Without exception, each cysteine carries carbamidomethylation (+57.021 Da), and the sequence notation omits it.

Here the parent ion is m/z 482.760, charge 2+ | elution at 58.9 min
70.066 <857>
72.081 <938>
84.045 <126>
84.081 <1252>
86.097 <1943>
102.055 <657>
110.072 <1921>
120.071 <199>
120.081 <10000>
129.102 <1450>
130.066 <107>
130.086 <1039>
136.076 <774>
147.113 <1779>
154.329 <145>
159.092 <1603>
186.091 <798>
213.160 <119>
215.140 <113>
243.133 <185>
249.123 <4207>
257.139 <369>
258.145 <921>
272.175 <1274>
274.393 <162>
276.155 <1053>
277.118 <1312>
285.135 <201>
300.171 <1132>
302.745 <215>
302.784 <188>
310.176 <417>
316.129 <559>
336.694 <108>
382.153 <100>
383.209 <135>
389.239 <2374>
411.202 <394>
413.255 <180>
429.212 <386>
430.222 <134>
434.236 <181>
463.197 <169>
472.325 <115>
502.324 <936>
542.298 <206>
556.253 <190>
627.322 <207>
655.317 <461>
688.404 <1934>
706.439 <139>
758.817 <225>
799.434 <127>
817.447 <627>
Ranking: {"FEWILEK": "high"}
Modified residues: none
Elemental formula: C48H69N9O12
Calculated mass: 963.5066 Da
Explained intensity: 80%
Backbone bonds with an ion: 6 of 6
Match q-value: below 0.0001
Neutral mass: 963.505 Da
Fragment assignments:
F immonium: 120.081
a2: 249.123
y3: 389.239
L/I immonium: 86.097
y5: 688.404
y1: 147.113
W immonium: 159.092
y1-H2O: 129.102
b2: 277.118
int(WI-CO): 272.175
K-NH3 immonium: 84.081
int(WI): 300.171
y2: 276.155
y1-NH3: 130.086
y4: 502.324
y2-H2O: 258.145
E immonium: 102.055
y6: 817.447
int(EW): 316.129
int(EWI-H2O): 411.202
int(EWI): 429.212
int(EWIL): 542.298
int(LE): 243.133
int(WIL): 413.255
b3: 463.197
y6-H2O: 799.434
E-H2O immonium: 84.045
int(LE-CO): 215.140

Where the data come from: This one is from Drosophila melanogaster. Sample conditions: material: flight muscle. Protease used: trypsin. Which instrument and fragmentation? Q Exactive HF and HCD.